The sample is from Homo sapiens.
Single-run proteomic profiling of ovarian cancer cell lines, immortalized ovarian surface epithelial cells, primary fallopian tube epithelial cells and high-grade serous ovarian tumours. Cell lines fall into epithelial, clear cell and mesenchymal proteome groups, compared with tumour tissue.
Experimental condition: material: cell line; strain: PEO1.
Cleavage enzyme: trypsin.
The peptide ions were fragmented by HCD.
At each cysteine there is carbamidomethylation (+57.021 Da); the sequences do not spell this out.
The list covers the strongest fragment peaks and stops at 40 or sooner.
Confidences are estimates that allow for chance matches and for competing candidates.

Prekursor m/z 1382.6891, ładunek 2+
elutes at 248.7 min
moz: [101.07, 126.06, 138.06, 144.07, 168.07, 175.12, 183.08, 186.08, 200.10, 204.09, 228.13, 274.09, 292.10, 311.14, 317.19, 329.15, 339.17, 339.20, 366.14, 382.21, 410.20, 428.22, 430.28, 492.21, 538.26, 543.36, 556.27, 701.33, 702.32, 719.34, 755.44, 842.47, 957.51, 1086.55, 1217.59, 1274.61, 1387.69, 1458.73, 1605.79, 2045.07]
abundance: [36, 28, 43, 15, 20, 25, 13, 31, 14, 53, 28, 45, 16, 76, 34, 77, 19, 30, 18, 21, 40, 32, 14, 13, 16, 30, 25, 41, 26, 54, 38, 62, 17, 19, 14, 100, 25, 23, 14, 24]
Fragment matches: 101.07 Q immonium, 175.12 y1, 183.08 b2-H2O, 200.10 int(AQ), 228.13 int(QV), 311.14 b3-H2O, 317.19 y3, 329.15 b3, 339.20 int(PLQ), 410.20 b4-H2O, 428.22 b4, 430.28 y4, 538.26 b5-H2O, 543.36 y5, 556.27 b5, 701.33 b6-H2O, 702.32 b6-NH3, 719.34 b6, 755.44 y7, 842.47 y8, 957.51 y9, 1086.55 y10, 1217.59 y11, 1274.61 y12, 1387.69 y13, 1458.73 y14, 1605.79 y15
Possible peptides:
  EAQVQYPLQTFAIGMEDSPDLLAAR at M+1 - high
Chemical formula: C122H191N31O40S
Calculated mass: 2762.3585 Da
Matched intensity: 73%
Bonds covered: 17 of 24
Protein match: Asparagine synthetase [glutamine-hydrolyzing] (ASNS, P08243)
Residues: 276-300
Taxon: Homo sapiens
Observed mass: 2763.364 Da (M+1 peak)